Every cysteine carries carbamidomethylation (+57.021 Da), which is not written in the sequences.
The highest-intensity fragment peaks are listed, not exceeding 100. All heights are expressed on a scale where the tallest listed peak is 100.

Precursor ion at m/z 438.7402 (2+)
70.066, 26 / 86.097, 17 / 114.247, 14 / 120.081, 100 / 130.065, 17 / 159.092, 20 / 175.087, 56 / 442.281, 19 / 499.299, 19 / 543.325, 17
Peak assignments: 70.07 -> immonium P, 86.10 -> immonium L/I, 120.08 -> immonium F, 159.09 -> immonium W, 442.28 -> y4+, 543.33 -> y5+
Peptide call: FWTPGIR, probability 0.90
Cleavages seen: 2 of 6
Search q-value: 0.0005
Neutral mass: 875.466 Da

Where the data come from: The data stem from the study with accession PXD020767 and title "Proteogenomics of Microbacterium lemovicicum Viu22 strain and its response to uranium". Organism of origin: Microbacterium sp. LEw-1055. Recorded for this sample: strain: Viu22. Cleaved with trypsin. MS instrument: Q Exactive HF.